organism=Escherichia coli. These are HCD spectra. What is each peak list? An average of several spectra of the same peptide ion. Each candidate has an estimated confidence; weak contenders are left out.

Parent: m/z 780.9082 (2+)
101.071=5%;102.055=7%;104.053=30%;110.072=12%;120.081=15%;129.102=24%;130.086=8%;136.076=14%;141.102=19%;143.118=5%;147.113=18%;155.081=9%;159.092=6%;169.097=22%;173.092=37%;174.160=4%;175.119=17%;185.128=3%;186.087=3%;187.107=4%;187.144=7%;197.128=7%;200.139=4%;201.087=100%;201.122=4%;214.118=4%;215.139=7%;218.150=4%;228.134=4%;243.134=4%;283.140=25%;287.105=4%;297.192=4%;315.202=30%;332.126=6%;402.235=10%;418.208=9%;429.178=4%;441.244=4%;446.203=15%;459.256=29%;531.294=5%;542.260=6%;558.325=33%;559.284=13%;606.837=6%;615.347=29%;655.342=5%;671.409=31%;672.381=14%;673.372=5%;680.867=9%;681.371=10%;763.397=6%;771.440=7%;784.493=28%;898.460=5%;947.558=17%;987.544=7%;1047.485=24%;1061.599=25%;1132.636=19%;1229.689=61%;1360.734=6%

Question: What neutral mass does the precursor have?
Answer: 1559.802 Da, found by subtracting 1.00728 from the m/z and multiplying the difference by 2.

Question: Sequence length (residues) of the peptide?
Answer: Length: 15 residues.

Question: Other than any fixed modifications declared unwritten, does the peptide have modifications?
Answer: No modifications to list.

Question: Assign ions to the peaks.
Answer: immonium E = 102.055, immonium M = 104.053, y1-H2O = 129.102, y1-NH3 = 130.086, immonium Y = 136.076, internal PA-CO = 141.102, y1 = 147.113, internal PA = 169.097, a2 = 173.092, internal AN = 186.087, y2-H2O = 200.139, b2 = 201.087, y2-NH3 = 201.122, y2 = 218.150, internal PAN = 283.140, y3-H2O = 297.192, y3 = 315.202, b3 = 332.126, y4 = 402.235, b4 = 429.178, y5-H2O = 441.244, internal PANY = 446.203, y5 = 459.256, y6 = 558.325, internal PANYL = 559.284, y12-NH3 2+ = 606.837, y12 2+ = 615.347, y7 = 671.409, internal PANYLI = 672.381, y13 2+ = 680.867, y13 2+ 13C = 681.371, y8 = 784.493, y9 = 947.558, y10 = 1061.599, y11 = 1132.636, y12 = 1229.689, y13 = 1360.734

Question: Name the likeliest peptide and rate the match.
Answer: {"AEMPANYLIVGSPAK": "99%"}

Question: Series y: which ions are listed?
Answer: y1, y2, y3, y4, y5, y6, y7, y8, y9, y10, y11, y12 and y13.

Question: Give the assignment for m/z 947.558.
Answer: At m/z 947.558: y9, corresponding to the last 9 residues (YLIVGSPAK), charge 1+.

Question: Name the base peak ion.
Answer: For m/z 201.087, the assignment is b2: the first 2 residues (AE), charge 1+.